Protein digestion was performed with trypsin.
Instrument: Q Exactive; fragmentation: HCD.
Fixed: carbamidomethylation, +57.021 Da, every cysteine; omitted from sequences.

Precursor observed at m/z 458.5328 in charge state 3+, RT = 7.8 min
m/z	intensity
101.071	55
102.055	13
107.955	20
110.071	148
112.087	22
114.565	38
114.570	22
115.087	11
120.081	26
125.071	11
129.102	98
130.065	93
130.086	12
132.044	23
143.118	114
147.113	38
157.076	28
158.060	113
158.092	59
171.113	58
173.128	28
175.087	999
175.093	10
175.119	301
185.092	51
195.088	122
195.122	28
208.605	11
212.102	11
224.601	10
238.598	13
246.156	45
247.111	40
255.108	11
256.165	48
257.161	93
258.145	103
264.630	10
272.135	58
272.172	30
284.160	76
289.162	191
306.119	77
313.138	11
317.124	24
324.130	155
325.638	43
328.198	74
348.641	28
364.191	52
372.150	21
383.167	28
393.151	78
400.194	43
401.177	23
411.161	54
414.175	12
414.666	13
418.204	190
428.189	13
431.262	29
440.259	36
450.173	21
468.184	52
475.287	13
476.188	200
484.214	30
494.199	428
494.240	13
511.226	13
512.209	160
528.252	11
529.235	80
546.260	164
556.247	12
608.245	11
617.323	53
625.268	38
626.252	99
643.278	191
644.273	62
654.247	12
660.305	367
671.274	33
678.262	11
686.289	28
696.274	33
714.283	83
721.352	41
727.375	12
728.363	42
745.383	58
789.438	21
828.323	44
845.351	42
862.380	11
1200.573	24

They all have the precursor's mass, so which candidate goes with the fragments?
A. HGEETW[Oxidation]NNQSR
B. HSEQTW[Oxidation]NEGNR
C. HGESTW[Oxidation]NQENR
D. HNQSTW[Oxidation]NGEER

C, that is, HGESTW[Oxidation]NQENR.

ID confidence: good
Peak assignments: 175.119 [y1 +R], 289.162 [y2 +N], 418.204 [y3 +E], 546.260 [y4 +Q], 660.305 [y5 +N], 862.380 [y6 +W[Oxidation]], 195.088 [b2 +HG], 324.130 [b3 +E], 411.161 [b4 +S], 512.209 [b5 +T], 714.283 [b6 +W[Oxidation]], 828.323 [b7 +N], 414.666 [b7^2], 158.092 [y1-NH3], 272.135 [y2-NH3], 400.194 [y3-H2O], 401.177 [y3-NH3], 528.252 [y4-H2O], 529.235 [y4-NH3], 264.630 [y4-H2O^2], 643.278 [y5-NH3], 845.351 [y6-NH3], 306.119 [b3-H2O], 393.151 [b4-H2O], 494.199 [b5-H2O], 696.274 [b6-H2O], 348.641 [b6-H2O^2], 383.167 [a4], 484.214 [a5], 686.289 [a6], 317.124 [int(W[Oxidation]N)], 372.150 [int(NQE)], 101.071 [imm. Q], 102.055 [imm. E], 110.071 [imm. H], 112.087 [imm. R-NH3]